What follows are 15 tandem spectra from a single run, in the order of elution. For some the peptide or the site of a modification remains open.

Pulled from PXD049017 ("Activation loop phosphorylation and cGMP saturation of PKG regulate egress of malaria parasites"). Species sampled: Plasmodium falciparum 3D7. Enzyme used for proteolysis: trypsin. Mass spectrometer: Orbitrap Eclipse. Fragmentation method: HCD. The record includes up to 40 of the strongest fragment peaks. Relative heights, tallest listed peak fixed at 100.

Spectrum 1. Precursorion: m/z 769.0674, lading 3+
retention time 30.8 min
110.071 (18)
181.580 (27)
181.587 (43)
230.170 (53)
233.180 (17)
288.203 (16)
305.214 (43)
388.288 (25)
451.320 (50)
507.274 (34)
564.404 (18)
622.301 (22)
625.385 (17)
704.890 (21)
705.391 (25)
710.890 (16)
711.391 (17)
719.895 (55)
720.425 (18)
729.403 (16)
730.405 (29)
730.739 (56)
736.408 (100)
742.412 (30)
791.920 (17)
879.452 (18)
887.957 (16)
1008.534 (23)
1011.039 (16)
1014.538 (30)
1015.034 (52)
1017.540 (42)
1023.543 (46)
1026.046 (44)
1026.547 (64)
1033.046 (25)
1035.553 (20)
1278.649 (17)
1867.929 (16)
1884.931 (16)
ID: (tmtpro)-SDDRES(ph)K(tmtpro)SSSSK(tmtpro)
Match confidence: about even
Also possible: (tmtpro)-SDDRESK(tmtpro)SS(ph)SSK(tmtpro) (less likely); (tmtpro)-SDDRESK(tmtpro)S(ph)SSSK(tmtpro) (less likely)
The doubt is over which residue is modified.
Fragment annotation (top candidate): 451.320 = y1+, 625.385 = y3+, 507.274 = b2+, 622.301 = b3+, 704.890 = b7-H3PO4++, 791.920 = b9-H3PO4++, 736.408 = prec-H3PO4+++, 305.214 = tag ion, 705.391 = b7-H3PO4++ isotope

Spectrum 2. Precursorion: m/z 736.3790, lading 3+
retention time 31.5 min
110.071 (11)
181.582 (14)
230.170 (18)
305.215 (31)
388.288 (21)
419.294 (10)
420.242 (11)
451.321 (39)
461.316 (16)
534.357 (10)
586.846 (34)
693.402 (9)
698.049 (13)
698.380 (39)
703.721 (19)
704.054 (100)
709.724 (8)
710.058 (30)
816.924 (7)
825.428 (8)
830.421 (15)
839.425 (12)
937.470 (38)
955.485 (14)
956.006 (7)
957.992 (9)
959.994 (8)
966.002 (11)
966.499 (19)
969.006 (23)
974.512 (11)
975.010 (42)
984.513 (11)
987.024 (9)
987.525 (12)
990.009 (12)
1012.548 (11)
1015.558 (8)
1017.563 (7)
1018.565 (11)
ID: (tmtpro)-RYS(ph)EDSRINNHK(tmtpro)
Match confidence: more likely than not
Also possible: (tmtpro)-RYSEDS(ph)RINNHK(tmtpro) (less likely)
The doubt is over which residue is modified.
Fragment annotation (top candidate): 451.321 = y1+, 586.846 = y7++, 461.316 = b1+, 693.402 = b3-H3PO4+, 937.470 = b5-H3PO4+, 703.721 = prec-H3PO4+++, 110.071 = immonium H, 305.215 = tag ion

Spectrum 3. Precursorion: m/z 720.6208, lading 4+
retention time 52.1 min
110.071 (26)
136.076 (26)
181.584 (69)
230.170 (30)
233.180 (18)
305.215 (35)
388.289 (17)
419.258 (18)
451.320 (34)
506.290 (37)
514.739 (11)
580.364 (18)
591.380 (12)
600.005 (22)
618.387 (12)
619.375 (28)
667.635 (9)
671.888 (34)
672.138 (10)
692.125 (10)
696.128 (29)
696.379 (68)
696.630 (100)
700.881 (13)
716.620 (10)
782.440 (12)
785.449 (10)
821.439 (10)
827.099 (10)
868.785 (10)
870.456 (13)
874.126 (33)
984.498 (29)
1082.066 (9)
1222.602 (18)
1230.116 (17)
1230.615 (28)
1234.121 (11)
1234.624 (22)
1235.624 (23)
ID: (tmtpro)-NSIYSDTQS(ph)SK(tmtpro)REDEK(tmtpro)
Match confidence: about even
Also possible: (tmtpro)-NSIYSDTQSS(ph)K(tmtpro)REDEK(tmtpro) (less likely); (tmtpro)-NSIYSDT(ph)QSSK(tmtpro)REDEK(tmtpro) (less likely)
The doubt is over which residue is modified.
Fragment annotation (top candidate): 451.320 = y1+, 580.364 = y2+, 419.258 = b1+, 506.290 = b2+, 619.375 = b3+, 782.440 = b4+, 984.498 = b6+, 1082.066 = y13-H3PO4++, 1222.602 = y15-NH3++, 591.380 = a3+, 696.128 = prec-H3PO4++++, 136.076 = immonium Y, 305.215 = tag ion, 696.379 = prec-H3PO4++++ isotope, 696.630 = prec-H3PO4++++ 2nd isotope

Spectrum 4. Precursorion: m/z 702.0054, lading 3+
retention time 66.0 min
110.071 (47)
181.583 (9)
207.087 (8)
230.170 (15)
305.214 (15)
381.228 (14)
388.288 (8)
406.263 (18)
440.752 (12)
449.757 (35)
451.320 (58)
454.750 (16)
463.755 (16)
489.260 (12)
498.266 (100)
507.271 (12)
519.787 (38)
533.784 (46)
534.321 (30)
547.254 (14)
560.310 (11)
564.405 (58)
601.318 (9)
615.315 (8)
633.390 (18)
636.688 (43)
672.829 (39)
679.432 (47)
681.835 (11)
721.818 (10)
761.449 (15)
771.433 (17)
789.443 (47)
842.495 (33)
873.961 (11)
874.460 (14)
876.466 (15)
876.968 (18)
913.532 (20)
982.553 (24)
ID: (tmtpro)-TQVS(ph)SHS(ph)AYDLK(tmtpro)
Match confidence: about even
Also possible: (tmtpro)-TQVSS(ph)HS(ph)AYDLK(tmtpro) (about even)
The doubt is over which residue is modified.
Fragment annotation (top candidate): 451.320 = y1+, 564.405 = y2+, 679.432 = y3+, 842.495 = y4+, 913.532 = y5+, 406.263 = b1+, 534.321 = b2+, 633.390 = b3+, 982.553 = y6-H3PO4+, 560.310 = y7-H3PO4++, 789.443 = b5-H3PO4+, 463.755 = b6-H3PO4++, 547.254 = b7-H3PO4++, 721.818 = b10-H3PO4++, 110.071 = immonium H, 305.214 = tag ion

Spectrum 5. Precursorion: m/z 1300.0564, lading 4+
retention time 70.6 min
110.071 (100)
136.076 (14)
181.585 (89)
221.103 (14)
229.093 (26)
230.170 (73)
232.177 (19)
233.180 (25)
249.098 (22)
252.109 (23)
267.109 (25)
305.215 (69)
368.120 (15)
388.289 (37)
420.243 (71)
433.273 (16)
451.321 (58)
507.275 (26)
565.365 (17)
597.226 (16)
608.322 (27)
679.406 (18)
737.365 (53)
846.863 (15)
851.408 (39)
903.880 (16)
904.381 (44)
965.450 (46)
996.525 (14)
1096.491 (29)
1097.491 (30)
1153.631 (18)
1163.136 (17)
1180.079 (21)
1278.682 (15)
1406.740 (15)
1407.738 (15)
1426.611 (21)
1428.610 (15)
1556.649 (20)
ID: (tmtpro)-DSTENNMNTDEHNYYNNGNIS(ph)S(ph)NDLENNIQTNNRNNNK(tmtpro)
Match confidence: about even
Also possible: (tmtpro)-DSTENNMNTDEHNYY(ph)NNGNIS(ph)SNDLENNIQTNNRNNNK(tmtpro) (less likely); (tmtpro)-DSTENNMNTDEHNYY(ph)NNGNISS(ph)NDLENNIQTNNRNNNK(tmtpro) (less likely); (tmtpro)-DSTENNMNTDEHNY(ph)YNNGNIS(ph)SNDLENNIQTNNRNNNK(tmtpro) (less likely)
The doubt is over which residue is modified.
Fragment annotation (top candidate): 451.321 = y1+, 565.365 = y2+, 679.406 = y3+, 1278.682 = y8+, 1406.740 = y9+, 420.243 = b1+, 507.275 = b2+, 608.322 = b3+, 737.365 = b4+, 851.408 = b5+, 965.450 = b6+, 1096.491 = b7+, 1426.611 = b10+, 846.863 = b12++, 903.880 = b13++, 229.093 = internal NN, 249.098 = internal EH-H2O, 252.109 = internal HN, 267.109 = internal EH, 110.071 = immonium H, 136.076 = immonium Y, 305.215 = tag ion, 1097.491 = b7+ isotope, 1407.738 = y9+ isotope

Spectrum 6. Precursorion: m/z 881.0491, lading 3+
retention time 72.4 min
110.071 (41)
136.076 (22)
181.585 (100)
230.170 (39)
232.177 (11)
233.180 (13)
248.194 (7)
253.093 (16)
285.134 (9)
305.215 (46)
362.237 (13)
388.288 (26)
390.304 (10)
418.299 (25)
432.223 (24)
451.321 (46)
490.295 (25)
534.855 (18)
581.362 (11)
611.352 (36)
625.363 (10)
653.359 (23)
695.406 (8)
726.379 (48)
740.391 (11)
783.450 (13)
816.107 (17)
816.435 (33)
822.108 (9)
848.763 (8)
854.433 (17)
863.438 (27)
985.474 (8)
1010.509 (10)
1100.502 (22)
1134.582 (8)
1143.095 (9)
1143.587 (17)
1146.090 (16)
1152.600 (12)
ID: (tmtpro)-GQYSNMDS(ph)SNYFHDC(cam)K(tmtpro)
Match confidence: about even
Also possible: (tmtpro)-GQYSNMDSS(ph)NYFHDC(cam)K(tmtpro) (about even); (tmtpro)-GQYSNMDSSNY(ph)FHDC(cam)K(tmtpro) (less likely)
The doubt is over which residue is modified.
Fragment annotation (top candidate): 451.321 = y1+, 611.352 = y2+, 726.379 = y3+, 863.438 = y4+, 432.223 = y4++, 1010.509 = y5+, 362.237 = b1+, 490.295 = b2+, 653.359 = b3+, 740.391 = b4+, 854.433 = b5+, 985.474 = b6+, 1100.502 = b7+, 625.363 = a3+, 253.093 = internal HD, 285.134 = internal FH, 110.071 = immonium H, 136.076 = immonium Y, 305.215 = tag ion

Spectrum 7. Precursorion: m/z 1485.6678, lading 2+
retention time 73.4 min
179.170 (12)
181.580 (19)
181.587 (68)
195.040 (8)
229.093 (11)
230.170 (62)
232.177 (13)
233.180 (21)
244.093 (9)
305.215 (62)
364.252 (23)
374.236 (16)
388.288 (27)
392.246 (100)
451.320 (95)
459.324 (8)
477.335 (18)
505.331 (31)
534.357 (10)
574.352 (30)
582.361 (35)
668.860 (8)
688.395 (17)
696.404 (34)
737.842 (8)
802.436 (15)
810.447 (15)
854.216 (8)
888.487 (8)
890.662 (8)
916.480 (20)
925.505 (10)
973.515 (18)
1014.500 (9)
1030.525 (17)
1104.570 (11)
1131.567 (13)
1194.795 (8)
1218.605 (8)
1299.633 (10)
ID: (tmtpro)-SIS(ph)NNNNTNTYM(ox)NEYNNMK(tmtpro)
Match confidence: almost certain
Also possible: n/a
Fragment annotation: 451.320 = y1+, 582.361 = y2+, 696.404 = y3+, 810.447 = y4+, 973.515 = y5+, 392.246 = b1+, 505.331 = b2+, 1299.633 = y8-CH4SO+, 574.352 = b3-H3PO4+, 688.395 = b4-H3PO4+, 802.436 = b5-H3PO4+, 916.480 = b6-H3PO4+, 1030.525 = b7-H3PO4+, 1131.567 = b8-H3PO4+, 364.252 = a1+, 477.335 = a2+, 229.093 = internal NN, 244.093 = internal NE, 305.215 = tag ion

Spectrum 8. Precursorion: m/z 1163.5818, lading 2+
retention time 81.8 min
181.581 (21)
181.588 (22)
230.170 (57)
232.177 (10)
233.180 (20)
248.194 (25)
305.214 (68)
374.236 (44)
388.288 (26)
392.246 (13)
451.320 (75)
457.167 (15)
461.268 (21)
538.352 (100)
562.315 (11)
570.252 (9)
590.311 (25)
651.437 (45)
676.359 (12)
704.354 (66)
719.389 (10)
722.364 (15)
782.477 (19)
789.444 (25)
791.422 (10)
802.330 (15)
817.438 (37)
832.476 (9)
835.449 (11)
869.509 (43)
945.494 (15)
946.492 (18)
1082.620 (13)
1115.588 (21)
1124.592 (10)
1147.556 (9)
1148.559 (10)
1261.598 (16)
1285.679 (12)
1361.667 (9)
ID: (tmtpro)-SS(ph)ENIQSNNVSMISK(tmtpro)
Match confidence: more likely than not
Also possible: (tmtpro)-S(ph)SENIQSNNVSMISK(tmtpro) (less likely)
The doubt is over which residue is modified.
Fragment annotation (top candidate): 451.320 = y1+, 538.352 = y2+, 651.437 = y3+, 782.477 = y4+, 869.509 = y5+, 1082.620 = y7+, 392.246 = b1+, 802.330 = b4+, 461.268 = b2-H3PO4+, 590.311 = b3-H3PO4+, 704.354 = b4-H3PO4+, 817.438 = b5-H3PO4+, 945.494 = b6-H3PO4+, 305.214 = tag ion

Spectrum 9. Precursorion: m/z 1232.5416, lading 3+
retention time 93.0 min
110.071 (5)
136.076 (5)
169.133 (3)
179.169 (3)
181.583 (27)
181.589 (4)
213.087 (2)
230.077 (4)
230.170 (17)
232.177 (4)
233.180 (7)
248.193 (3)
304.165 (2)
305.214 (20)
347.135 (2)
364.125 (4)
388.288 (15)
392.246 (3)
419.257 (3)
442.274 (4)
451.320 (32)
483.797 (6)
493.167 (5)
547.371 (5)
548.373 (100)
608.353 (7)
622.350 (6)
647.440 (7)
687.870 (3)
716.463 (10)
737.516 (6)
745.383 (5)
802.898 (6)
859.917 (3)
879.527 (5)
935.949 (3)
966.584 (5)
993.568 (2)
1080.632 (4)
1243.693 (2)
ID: (tmtpro)-K(tmtpro)NDNYMDDNM(ox)S(ph)IDDNDNYS(ph)VPK(tmtpro)
Match confidence: almost certain
Also possible: n/a
Fragment annotation: 451.320 = y1+, 548.373 = y2+, 647.440 = y3+, 737.516 = b1+, 966.584 = b3+, 483.797 = b3++, 1080.632 = b4+, 1243.693 = b5+, 622.350 = b5++, 687.870 = b6++, 745.383 = b7++, 802.898 = b8++, 859.917 = b9++, 716.463 = y4-H3PO4+, 879.527 = y5-H3PO4+, 993.568 = y6-H3PO4+, 230.077 = internal ND, 364.125 = internal S(ph)VP, 136.076 = immonium Y, 305.214 = tag ion

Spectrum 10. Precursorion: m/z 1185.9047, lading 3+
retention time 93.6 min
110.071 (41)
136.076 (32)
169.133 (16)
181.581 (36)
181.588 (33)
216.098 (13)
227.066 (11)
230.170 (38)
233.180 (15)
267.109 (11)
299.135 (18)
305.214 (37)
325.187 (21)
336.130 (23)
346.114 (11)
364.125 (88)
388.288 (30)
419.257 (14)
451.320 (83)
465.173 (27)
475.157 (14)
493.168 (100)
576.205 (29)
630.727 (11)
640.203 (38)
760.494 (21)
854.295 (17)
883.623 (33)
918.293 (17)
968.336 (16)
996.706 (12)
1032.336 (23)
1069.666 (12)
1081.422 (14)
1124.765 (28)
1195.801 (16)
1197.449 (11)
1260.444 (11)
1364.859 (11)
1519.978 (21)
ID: (ac)-S(ph)DHEM(ox)YDNIDAGASQTYPVQAGAIK(tmtpro)K(tmtpro)
Match confidence: almost certain
Also possible: n/a
Fragment annotation: 451.320 = y1+, 883.623 = y2+, 996.706 = y3+, 1124.765 = y5+, 1195.801 = y6+, 1519.978 = y9+, 760.494 = y9++, 227.066 = b2-H3PO4+, 364.125 = b3-H3PO4+, 493.168 = b4-H3PO4+, 640.203 = b5-H3PO4+, 918.293 = b7-H3PO4+, 1032.336 = b8-H3PO4+, 1260.444 = b10-H3PO4+, 630.727 = b10-H3PO4++, 216.098 = internal SQ, 267.109 = internal HE, 325.187 = internal PVQ, 110.071 = immonium H, 136.076 = immonium Y, 305.214 = tag ion

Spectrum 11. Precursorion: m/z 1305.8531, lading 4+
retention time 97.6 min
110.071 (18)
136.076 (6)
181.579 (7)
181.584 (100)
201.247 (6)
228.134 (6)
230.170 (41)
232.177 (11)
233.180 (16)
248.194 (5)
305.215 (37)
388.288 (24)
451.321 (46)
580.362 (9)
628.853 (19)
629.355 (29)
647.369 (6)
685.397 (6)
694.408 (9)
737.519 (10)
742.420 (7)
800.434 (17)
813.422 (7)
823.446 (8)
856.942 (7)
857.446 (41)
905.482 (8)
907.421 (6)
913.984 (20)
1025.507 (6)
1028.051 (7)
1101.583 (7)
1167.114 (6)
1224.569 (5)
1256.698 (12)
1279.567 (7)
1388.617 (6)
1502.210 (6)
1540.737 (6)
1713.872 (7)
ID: (tmtpro)-K(tmtpro)SETSDINDDLINVDM(ox)HEFS(ph)NNEK(tmtpro)DES(ph)SDENEK(tmtpro)
Match confidence: more likely than not
Also possible: (tmtpro)-K(tmtpro)SETSDINDDLINVDM(ox)HEFSNNEK(tmtpro)DES(ph)S(ph)DENEK(tmtpro) (less likely); (tmtpro)-K(tmtpro)SETSDINDDLINVDM(ox)HEFS(ph)NNEK(tmtpro)DESS(ph)DENEK(tmtpro) (less likely)
The doubt is over which residue is modified.
Fragment annotation (top candidate): 451.321 = y1+, 580.362 = y2+, 694.408 = y3+, 823.446 = y4+, 1025.507 = y6+, 737.519 = b1+, 1256.698 = b6+, 628.853 = b6++, 685.397 = b7++, 742.420 = b8++, 1713.872 = b10+, 857.446 = b10++, 913.984 = b11++, 905.482 = b11-NH3++, 110.071 = immonium H, 305.215 = tag ion, 629.355 = b6++ isotope

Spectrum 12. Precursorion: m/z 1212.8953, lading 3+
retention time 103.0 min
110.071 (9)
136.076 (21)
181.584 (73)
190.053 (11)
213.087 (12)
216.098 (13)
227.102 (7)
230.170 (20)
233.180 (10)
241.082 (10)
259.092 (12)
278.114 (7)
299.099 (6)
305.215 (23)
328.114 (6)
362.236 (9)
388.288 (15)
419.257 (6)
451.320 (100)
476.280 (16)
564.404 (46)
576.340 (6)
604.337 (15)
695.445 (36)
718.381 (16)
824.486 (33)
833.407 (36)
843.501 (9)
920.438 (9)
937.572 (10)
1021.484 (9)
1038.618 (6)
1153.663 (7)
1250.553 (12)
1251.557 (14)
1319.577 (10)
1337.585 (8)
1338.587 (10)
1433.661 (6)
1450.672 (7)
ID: (tmtpro)-GNQNDSTNDSIYNTSSNNS(ph)SNTLEMLK(tmtpro)
Match confidence: less likely
Also possible: (tmtpro)-GNQNDSTNDSIYNTSSNNSS(ph)NTLEMLK(tmtpro) (less likely); (tmtpro)-GNQNDSTNDSIYNTS(ph)SNNSSNTLEMLK(tmtpro) (less likely); (tmtpro)-GNQNDSTNDSIYNTSS(ph)NNSSNTLEMLK(tmtpro) (less likely)
The doubt is over which residue is modified.
Fragment annotation (top candidate): 451.320 = y1+, 564.404 = y2+, 695.445 = y3+, 824.486 = y4+, 937.572 = y5+, 1038.618 = y6+, 362.236 = b1+, 476.280 = b2+, 604.337 = b3+, 718.381 = b4+, 833.407 = b5+, 920.438 = b6+, 1021.484 = b7+, 1250.553 = b9+, 1337.585 = b10+, 1450.672 = b11+, 1319.577 = b10-H2O+, 576.340 = a3+, 216.098 = internal TN, 278.114 = internal YN, 136.076 = immonium Y, 305.215 = tag ion, 1251.557 = b9+ isotope, 1338.587 = b10+ isotope

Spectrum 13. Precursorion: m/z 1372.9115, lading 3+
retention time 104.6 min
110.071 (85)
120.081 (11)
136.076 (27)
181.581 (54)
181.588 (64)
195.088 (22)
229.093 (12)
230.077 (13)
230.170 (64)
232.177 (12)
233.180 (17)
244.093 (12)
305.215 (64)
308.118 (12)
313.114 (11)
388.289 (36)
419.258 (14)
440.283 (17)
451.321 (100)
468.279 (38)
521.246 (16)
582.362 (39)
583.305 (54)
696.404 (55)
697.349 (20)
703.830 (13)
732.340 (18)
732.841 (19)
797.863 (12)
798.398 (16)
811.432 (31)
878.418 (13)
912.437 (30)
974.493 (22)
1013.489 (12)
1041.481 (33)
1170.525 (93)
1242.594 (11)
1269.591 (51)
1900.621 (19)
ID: (tmtpro)-YDNTNEEVHGMFQS(ph)DEEYDNNNLYDNMK(tmtpro)
Match confidence: more likely than not
Also possible: (tmtpro)-YDNTNEEVHGMFQSDEEY(ph)DNNNLYDNMK(tmtpro) (less likely)
The doubt is over which residue is modified.
Fragment annotation (top candidate): 451.321 = y1+, 582.362 = y2+, 696.404 = y3+, 811.432 = y4+, 974.493 = y5+, 468.279 = b1+, 583.305 = b2+, 697.349 = b3+, 798.398 = b4+, 912.437 = b5+, 1041.481 = b6+, 1170.525 = b7+, 1269.591 = b8+, 703.830 = b9++, 732.340 = b10++, 797.863 = b11++, 440.283 = a1+, 1013.489 = a6+, 195.088 = internal HG, 229.093 = internal NN, 230.077 = internal DN, 244.093 = internal NE, 110.071 = immonium H, 120.081 = immonium F, 136.076 = immonium Y, 305.215 = tag ion, 732.841 = b10++ isotope

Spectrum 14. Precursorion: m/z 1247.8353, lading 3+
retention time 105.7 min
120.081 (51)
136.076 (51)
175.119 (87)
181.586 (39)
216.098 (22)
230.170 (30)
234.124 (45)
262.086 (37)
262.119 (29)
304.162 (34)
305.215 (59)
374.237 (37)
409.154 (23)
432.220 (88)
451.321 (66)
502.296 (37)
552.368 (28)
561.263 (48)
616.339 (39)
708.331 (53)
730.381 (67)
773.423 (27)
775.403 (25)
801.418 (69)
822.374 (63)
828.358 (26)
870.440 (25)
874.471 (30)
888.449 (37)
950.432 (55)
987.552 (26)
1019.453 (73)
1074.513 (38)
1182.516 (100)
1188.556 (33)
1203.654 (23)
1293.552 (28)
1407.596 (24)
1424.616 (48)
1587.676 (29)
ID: (tmtpro)-S(ph)QNNASGENFSQM(ox)NFYNQYS(ph)GANFEQER
Match confidence: almost certain
Also possible: n/a
Fragment annotation: 175.119 = y1+, 304.162 = y2+, 432.220 = y3+, 561.263 = y4+, 708.331 = y5+, 822.374 = y6+, 950.432 = y8+, 828.358 = b4+, 1019.453 = y9-H3PO4+, 1182.516 = y10-H3PO4+, 1424.616 = y12-H3PO4+, 1587.676 = y13-H3PO4+, 502.296 = b2-H3PO4+, 616.339 = b3-H3PO4+, 730.381 = b4-H3PO4+, 801.418 = b5-H3PO4+, 888.449 = b6-H3PO4+, 1074.513 = b8-H3PO4+, 1188.556 = b9-H3PO4+, 216.098 = internal SQ, 234.124 = internal NF-CO, 262.086 = internal M(ox)N, 262.119 = internal NF, 409.154 = internal M(ox)NF, 120.081 = immonium F, 136.076 = immonium Y, 305.215 = tag ion

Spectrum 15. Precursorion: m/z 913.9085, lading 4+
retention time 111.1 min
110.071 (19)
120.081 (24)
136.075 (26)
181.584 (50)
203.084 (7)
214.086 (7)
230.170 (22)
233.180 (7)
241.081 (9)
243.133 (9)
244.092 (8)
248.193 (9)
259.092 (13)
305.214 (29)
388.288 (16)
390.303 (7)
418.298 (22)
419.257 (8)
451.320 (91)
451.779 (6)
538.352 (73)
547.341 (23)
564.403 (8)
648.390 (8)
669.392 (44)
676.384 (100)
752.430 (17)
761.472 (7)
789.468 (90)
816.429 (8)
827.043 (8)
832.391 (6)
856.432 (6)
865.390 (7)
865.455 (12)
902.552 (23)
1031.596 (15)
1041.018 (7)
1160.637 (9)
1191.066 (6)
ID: (tmtpro)-LEEIIEENES(ph)HTERT(ph)EGDNFM(ox)MSK(tmtpro)
Match confidence: less likely
Also possible: (tmtpro)-LEEIIEENES(ph)HT(ph)ERTEGDNFM(ox)MSK(tmtpro) (less likely); (tmtpro)-LEEIIEENESHT(ph)ERT(ph)EGDNFM(ox)MSK(tmtpro) (less likely)
The doubt is over which residue is modified.
Fragment annotation (top candidate): 451.320 = y1+, 538.352 = y2+, 669.392 = y3+, 816.429 = y4+, 418.298 = b1+, 547.341 = b2+, 676.384 = b3+, 789.468 = b4+, 902.552 = b5+, 1031.596 = b6+, 1160.637 = b7+, 752.430 = y4-CH4SO+, 390.303 = a1+, 648.390 = a3+, 761.472 = a4+, 241.081 = internal EE-H2O, 243.133 = internal EI, 244.092 = internal EN, 259.092 = internal EE, 110.071 = immonium H, 120.081 = immonium F, 305.214 = tag ion